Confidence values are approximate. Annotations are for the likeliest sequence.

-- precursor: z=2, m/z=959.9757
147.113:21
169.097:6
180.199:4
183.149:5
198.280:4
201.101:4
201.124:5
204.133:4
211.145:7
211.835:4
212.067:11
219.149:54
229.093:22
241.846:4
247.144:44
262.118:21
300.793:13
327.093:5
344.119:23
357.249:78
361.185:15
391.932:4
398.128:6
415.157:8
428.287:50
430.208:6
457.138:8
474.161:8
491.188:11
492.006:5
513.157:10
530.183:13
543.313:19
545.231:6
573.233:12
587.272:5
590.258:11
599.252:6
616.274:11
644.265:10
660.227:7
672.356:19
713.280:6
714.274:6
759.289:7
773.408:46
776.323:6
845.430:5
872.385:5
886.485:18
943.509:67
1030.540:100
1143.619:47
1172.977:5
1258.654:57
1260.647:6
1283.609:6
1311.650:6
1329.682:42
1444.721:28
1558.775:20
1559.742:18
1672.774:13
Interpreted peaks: 147.11 = y1, 169.10 = int. AP, 183.15 = int. PL-CO, 201.12 = int. LS, 211.15 = int. PL, 219.15 = a2, 229.09 = int. NN, 247.14 = b2, 262.12 = int. FN, 344.12 = int. NND, 357.25 = y3, 361.19 = b3, 415.16 = int. NNDA, 428.29 = y4, 491.19 = int. FNND, 543.31 = y5, 573.23 = b5-NH3, 590.26 = b5, 644.27 = b6-NH3, 672.36 = y6, 759.29 = b7-NH3, 773.41 = y7, 776.32 = b7, 872.39 = b8-NH3, 886.49 = y8, 943.51 = y9, 1030.54 = y10, 1143.62 = y11, 1258.65 = y12, 1329.68 = y13, 1444.72 = y14, 1558.78 = y15
Call: VFNNDADLSGITEDAPLK
Probability correct: 0.99
Other possibilities: none close
Mods: none; Calculated mass: 1917.9320 Da; Explained intensity: 80%; Cleavages seen: 15 of 17; Protein match: Alpha-1-antiproteinase (Serpina1, P17475); Taxon: Rattus norvegicus

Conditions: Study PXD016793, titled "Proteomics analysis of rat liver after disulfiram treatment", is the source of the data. The specimen is from Rattus norvegicus. Recorded for this sample: strain: Sprague-Dawley; material: liver; treatment: disulfiram; dose: 100 mg/kg body weight; medium: standard diet; time: 12 weeks. The proteins underwent trypsin digestion. The instrument was Q Exactive, and the fragmentation method was HCD.